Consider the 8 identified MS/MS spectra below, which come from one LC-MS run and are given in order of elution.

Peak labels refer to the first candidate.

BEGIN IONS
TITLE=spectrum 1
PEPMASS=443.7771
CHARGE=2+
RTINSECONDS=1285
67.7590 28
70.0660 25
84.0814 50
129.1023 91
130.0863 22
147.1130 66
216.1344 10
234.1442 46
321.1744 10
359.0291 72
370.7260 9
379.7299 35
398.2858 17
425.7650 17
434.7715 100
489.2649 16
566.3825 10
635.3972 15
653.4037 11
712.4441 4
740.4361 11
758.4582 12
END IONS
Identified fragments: y1 (147.1130) | y2 (234.1442) | y3 (321.1744) | y5 (489.2649) | b3 (398.2858) | b5 (566.3825) | b6 (653.4037) | b7 (740.4361) | b7^2 (370.7260) | y1-H2O (129.1023) | y1-NH3 (130.0863) | y2-H2O (216.1344) | y7-H2O (712.4441) | b6-H2O (635.3972) | p-H2O^2 (434.7715) | imm. P (70.0660) | imm. K-NH3 (84.0814)
Shortlist:
1. RIKPASSK, near certain, 99%
Calculated mass: 885.5396 Da; Matched intensity: 76%; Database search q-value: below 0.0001; Protein: Large ribosomal subunit protein uL1 (rplA, Q88QP4); Species: Pseudomonas putida; Neutral mass: 885.540 Da

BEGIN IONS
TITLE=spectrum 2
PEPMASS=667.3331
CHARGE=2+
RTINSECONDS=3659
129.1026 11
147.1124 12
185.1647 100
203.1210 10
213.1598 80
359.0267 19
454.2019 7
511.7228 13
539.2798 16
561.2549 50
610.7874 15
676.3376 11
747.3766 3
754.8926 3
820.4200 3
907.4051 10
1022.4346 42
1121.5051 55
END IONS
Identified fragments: y1 (147.1124) | y5 (539.2798) | y6 (676.3376) | y7 (747.3766) | y8 (907.4051) | y8^2 (454.2019) | y9 (1022.4346) | y9^2 (511.7228) | y10 (1121.5051) | y10^2 (561.2549) | y11^2 (610.7874) | b2 (213.1598) | y1-H2O (129.1026) | a2 (185.1647)
Shortlist:
1. LVVDC(cam)AHGATYK, near certain, 99%
Calculated mass: 1332.6496 Da; Matched intensity: 92%; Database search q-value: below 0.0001; Protein: Phosphoglucosamine mutase (glmM, Q88DV3); Species: Pseudomonas putida; Neutral mass: 1332.652 Da

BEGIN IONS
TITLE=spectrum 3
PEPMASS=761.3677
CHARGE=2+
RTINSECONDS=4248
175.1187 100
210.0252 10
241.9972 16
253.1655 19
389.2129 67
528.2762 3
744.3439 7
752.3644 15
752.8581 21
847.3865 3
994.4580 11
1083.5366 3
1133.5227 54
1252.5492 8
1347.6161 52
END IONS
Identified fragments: y1 (175.1187) | y3 (389.2129) | y7 (847.3865) | y8 (994.4580) | y10 (1252.5492) | b4 (528.2762) | b9 (1133.5227) | b11 (1347.6161) | b2-NH3 (253.1655) | p-H2O^2 (752.3644) | p-NH3^2 (752.8581)
Shortlist:
1. LREEFSQQDVDR, very likely, 90%
Calculated mass: 1520.7219 Da; Matched intensity: 91%; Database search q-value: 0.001; Protein: Chromosome partitioning protein ParA (PP_0693, Q88Q05); Species: Pseudomonas putida; Neutral mass: 1520.721 Da

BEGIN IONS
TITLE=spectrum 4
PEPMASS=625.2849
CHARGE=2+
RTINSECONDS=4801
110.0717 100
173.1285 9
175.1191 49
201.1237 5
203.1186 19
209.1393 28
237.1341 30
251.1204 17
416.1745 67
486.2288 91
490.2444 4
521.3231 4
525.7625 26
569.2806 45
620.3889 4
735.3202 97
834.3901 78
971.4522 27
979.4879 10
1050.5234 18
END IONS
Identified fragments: y1 (175.1191) | y5 (735.3202) | y6 (834.3901) | y7 (971.4522) | y7^2 (486.2288) | b3 (416.1745) | a2 (251.1204) | HV-CO internal (209.1393) | HV internal (237.1341) | imm. H (110.0717)
Shortlist:
1. FMHVYEMHR, near certain, 98%
Calculated mass: 1248.5532 Da; Matched intensity: 80%; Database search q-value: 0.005; Protein: UDP-N-acetylglucosamine 1-carboxyvinyltransferase (murA, Q88P88); Species: Pseudomonas putida; Neutral mass: 1248.555 Da

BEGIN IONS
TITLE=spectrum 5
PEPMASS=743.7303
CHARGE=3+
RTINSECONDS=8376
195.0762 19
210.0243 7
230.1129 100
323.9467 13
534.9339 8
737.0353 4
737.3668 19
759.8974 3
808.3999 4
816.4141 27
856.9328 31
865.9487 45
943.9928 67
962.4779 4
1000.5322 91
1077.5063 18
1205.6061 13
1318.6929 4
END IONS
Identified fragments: y7 (962.4779) | y8 (1077.5063) | y9 (1205.6061) | y10 (1318.6929) | y13^2 (816.4141) | y14^2 (865.9487) | y16^2 (943.9928) | y17^2 (1000.5322) | b2 (230.1129)
Shortlist:
1. TQLGVVNAQLKDFQQQQQR, very likely, 90%
Calculated mass: 2228.1662 Da; Matched intensity: 77%; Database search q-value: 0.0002; Protein: Nuclease SbcCD subunit C (sbcC, Q88LB1); Species: Pseudomonas putida; Neutral mass: 2228.169 Da

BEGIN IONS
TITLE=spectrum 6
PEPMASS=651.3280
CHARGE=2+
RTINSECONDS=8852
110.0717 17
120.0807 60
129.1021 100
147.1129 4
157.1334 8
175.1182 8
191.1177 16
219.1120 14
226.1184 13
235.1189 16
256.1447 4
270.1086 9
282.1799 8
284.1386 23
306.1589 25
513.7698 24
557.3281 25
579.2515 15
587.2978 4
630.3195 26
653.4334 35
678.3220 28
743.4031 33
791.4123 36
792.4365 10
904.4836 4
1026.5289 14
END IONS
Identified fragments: y1 (175.1182) | y2 (306.1589) | y5 (579.2515) | y6 (678.3220) | y7 (791.4123) | y8 (904.4836) | y11^2 (587.2978) | b3 (226.1184) | PGD internal (270.1086)
Shortlist:
1. AGPGDLLVSADMR, near certain, 99%
Calculated mass: 1300.6445 Da; Matched intensity: 24%; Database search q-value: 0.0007; Protein: DUF4136 domain-containing protein (PP_0577, Q88QB7); Species: Pseudomonas putida; Neutral mass: 1300.641 Da

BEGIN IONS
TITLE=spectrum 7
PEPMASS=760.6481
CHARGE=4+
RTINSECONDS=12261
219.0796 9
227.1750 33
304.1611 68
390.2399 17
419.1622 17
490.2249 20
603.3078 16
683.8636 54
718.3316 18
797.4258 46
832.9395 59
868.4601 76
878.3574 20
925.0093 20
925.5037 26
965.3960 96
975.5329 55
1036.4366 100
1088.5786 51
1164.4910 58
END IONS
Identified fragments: y2 (304.1611) | y11^2 (683.8636) | y13^2 (797.4258) | y14^2 (832.9395) | y15^2 (868.4601) | y16^2 (925.0093) | y17^2 (975.5329) | y19^2 (1088.5786) | b2 (227.1750) | b3 (390.2399) | y16^2 M+1 (925.5037)
Shortlist:
1. ILYISC(cam)NPETLAANIAQLQDTHRIER, very likely, 90%
Calculated mass: 3038.5608 Da; Matched intensity: 59%; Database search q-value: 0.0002; Protein: tRNA/tmRNA (uracil-C(5))-methyltransferase (trmA, Q88E14); Species: Pseudomonas putida; Neutral mass: 3038.563 Da
Further peaks fit a co-eluting peptide: SMEAVSYYAIQASC(cam)DLADER [z=3] - b2 (219.0796) | b4 (419.1622) | y4 (490.2249) | y5 (603.3078) | y6 (718.3316) | y8 (965.3960) | y9 (1036.4366) | y10 (1164.4910)

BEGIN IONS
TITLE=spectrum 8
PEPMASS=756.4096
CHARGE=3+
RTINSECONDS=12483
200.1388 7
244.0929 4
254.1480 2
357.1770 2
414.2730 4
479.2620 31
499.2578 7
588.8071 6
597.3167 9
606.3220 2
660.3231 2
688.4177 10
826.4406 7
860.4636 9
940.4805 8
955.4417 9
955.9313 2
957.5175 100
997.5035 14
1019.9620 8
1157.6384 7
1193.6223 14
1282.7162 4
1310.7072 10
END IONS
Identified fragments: y6 (688.4177) | y8 (860.4636) | y9 (957.5175) | y9^2 (479.2620) | y11 (1157.6384) | b2 (244.0929) | b3 (357.1770) | b7 (826.4406) | b8 (940.4805) | b9 (997.5035) | b9^2 (499.2578) | b11^2 (606.3220) | b12 (1310.7072) | b11-H2O (1193.6223) | b11-H2O^2 (597.3167) | a12 (1282.7162) | VPG internal (254.1480)
Shortlist:
1. NELREALNGLTVPGDMGLIVR, near certain, 99%
Calculated mass: 2266.2104 Da; Matched intensity: 86%; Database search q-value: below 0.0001; Protein: Ribonuclease E (rne, Q88LM4); Species: Pseudomonas putida; Neutral mass: 2266.207 Da

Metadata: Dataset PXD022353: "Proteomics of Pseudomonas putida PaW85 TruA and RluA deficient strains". The sample was prepared from Pseudomonas putida KT2440. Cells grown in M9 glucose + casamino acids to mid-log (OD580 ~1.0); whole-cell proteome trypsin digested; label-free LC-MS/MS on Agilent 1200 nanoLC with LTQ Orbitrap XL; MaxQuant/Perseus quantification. Digested with trypsin. Mass spectrometer: LTQ Orbitrap XL.